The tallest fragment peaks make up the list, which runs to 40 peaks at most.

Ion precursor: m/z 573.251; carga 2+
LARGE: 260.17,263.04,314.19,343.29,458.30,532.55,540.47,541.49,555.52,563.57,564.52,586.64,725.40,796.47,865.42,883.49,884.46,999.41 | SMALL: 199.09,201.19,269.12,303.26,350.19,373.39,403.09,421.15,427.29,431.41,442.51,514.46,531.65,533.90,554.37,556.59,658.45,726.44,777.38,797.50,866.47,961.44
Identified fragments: 303.26: y3 +GVK; 431.41: y4 +Q; 725.40: y6 +FM[+15.9949]; 796.47: y7 +A; 883.49: y8 +S; 442.51: y8++; 263.04: b2 +M[+15.9949]D; 350.19: b3 +S; 421.15: b4 +A; 999.41: b9; 865.42: y8-H2O; 403.09: b4-H2O; 564.52: precursor-H2O++; 726.44: y6 isotope; 797.50: y7 isotope; 884.46: y8 isotope
Sequence: M[+15.9949]DSAFM[+15.9949]QGVK
How sure: almost certain
Other contenders: none close
Molecular formula: C47H76N12O17S2
Monoisotopic mass: 1144.4893 Da
Intensity explained: 51%
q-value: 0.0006
Observed mass: 1144.487 Da

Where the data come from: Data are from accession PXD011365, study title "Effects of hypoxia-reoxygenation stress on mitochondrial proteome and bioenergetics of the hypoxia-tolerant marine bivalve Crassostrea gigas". This one is from Magallana gigas. The sample: material: gill mitochondria. Proteolysis was carried out with trypsin. Fragmentation by CID. Expect fragment mass errors of up to 0.5 m/z.